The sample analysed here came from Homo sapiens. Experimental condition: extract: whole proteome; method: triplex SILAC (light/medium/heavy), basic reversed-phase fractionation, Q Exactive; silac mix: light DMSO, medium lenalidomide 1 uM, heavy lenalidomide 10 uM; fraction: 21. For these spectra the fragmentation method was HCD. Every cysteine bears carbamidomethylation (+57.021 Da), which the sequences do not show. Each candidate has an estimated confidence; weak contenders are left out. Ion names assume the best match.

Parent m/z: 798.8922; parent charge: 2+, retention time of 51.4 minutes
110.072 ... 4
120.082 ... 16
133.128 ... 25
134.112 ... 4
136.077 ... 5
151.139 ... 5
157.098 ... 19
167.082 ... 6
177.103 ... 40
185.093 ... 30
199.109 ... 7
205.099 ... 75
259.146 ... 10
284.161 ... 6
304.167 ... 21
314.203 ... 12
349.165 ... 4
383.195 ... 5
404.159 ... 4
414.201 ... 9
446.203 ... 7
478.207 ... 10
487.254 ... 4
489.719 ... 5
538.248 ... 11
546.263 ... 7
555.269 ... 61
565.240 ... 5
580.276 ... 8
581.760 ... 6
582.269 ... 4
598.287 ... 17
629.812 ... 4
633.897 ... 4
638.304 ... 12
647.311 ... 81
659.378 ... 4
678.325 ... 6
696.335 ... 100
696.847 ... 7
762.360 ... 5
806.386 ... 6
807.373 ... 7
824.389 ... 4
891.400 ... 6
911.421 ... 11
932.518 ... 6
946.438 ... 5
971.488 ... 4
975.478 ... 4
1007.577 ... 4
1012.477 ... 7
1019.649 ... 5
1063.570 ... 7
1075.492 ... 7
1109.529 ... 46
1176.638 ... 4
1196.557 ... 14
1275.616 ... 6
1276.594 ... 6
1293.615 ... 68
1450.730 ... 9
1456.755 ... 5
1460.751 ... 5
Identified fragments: 110.072 (Imm-H), 120.082 (Imm-F), 157.098 (internal PS-CO), 167.082 (internal PS-H2O), 177.103 (a2), 185.093 (internal PS), 199.109 (internal PT), 205.099 (b2), 284.161 (internal VPS), 304.167 (b3), 349.165 (internal PGGH), 383.195 (internal PSPT), 414.201 (internal PTSQ), 478.207 (internal PGGHE), 546.263 (y11-H2O 2+), 555.269 (y11 2+), 565.240 (internal PGGHES), 598.287 (internal PSPTSQ), 638.304 (y13-H2O 2+), 647.311 (y13 2+), 678.325 (y7-H2O), 696.335 (y7), 696.847 (y14 2+), 806.386 (y8-H2O), 807.373 (y8-NH3), 824.389 (y8), 911.421 (y9), 1012.477 (y10), 1109.529 (y11), 1196.557 (y12), 1276.594 (y13-NH3), 1293.615 (y13)
ID: GFVPSPTSQPGGHESL
ID confidence: 99%
Mods: none | Chemical formula: C70H105N19O24 | Monoisotopic mass: 1595.7580 Da | Mass error: +7.4 ppm | Intensity explained: 78% | Bond coverage: 8 of 15 | From protein: Valine--tRNA ligase (VARS1, P26640) | Location: 967-982 | Organism: Homo sapiens | Measured neutral mass: 1595.770 Da